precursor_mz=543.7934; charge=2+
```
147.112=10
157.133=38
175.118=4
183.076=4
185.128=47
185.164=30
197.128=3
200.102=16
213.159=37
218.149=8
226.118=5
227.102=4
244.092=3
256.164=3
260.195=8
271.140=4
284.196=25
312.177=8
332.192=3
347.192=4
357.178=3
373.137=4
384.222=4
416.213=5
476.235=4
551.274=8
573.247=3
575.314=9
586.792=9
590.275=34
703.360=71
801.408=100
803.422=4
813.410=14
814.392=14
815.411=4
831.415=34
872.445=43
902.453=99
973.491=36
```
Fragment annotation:
y(1): 147.112
a(2): 157.133
b(2): 185.128
internal AQ: 200.102
y(2): 218.149
internal NE: 244.092
b(3): 256.164
internal AAQ: 271.140
y(3): 347.192
internal LNE: 357.178
internal NEE: 373.137
b(4): 384.222
y(7)++: 416.213
y(4): 476.235
y(5)-NH3: 573.247
y(5): 590.275
y(6): 703.360
y(7)-H2O: 813.410
y(7)-NH3: 814.392
y(7): 831.415
y(8): 902.453
y(9): 973.491
Rank 1: LAAQLNEEAK, secure, 99%
PTMs: none; Molecular formula: C46H79N13O17; Theoretical neutral mass: 1085.5717 Da; Explained intensity: 60%; Cleavages seen: 9 of 9; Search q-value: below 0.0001; Taxon: Homo sapiens; Precursor neutral mass: 1085.572 Da; Termini: one end was not made by the enzyme; Order not shown by the fragments: none

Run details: organism=Homo sapiens. Experimental condition: strain: HCT116; material: cells; treatment: doxorubicin and biotin; dose: doxorubicin 1 µM; biotin 50 µM; time: 24 h; medium: McCoy's 5A with dialyzed FBS; extract: streptavidin enrichment of biotinylated proteins. The proteins were cleaved with trypsin. Spectra were acquired on Q Exactive. Multiply charged fragments may be listed at their singly charged m/z, since the data were charge-deconvoluted.